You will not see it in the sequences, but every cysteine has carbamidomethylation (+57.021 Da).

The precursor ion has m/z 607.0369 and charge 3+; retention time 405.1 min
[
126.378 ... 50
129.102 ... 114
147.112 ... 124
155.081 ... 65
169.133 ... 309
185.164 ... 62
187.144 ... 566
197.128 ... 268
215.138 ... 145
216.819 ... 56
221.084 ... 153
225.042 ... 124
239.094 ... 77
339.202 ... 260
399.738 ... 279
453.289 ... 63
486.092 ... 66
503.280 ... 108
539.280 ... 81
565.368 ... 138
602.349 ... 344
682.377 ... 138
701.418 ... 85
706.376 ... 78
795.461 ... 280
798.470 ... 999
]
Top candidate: TLEPGLAILLPVVDQIK
ID confidence: 99%
Formula: C85H147N19O24
Calculated mass: 1818.0866 Da
Share of listed intensity explained: 79%
Cleavages seen: 8 of 16
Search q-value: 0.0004
Neutral mass: 1818.089 Da
Residues the ladder does not order: T1-L2, E3-A7, D14-I16
Fragment assignments: {"798.470": "y7", "187.144": "a2", "602.349": "y5", "795.461": "b8", "399.738": "y7²⁺", "197.128": "b2-H2O", "339.202": "internal PGLA", "215.138": "b2", "565.368": "internal PGLAIL", "682.377": "b7", "147.112": "y1", "129.102": "y1-H2O", "503.280": "y4", "701.418": "y6", "539.280": "internal PVVDQ", "155.081": "internal PG"}

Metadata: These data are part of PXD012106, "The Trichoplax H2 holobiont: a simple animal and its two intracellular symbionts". The specimen is from Trichoplax sp. H2. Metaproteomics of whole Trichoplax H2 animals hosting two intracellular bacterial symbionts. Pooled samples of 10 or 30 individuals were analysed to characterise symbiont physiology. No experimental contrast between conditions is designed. The peptides come from proteins digested with trypsin. Recorded with HCD fragmentation (instrument: Q Exactive).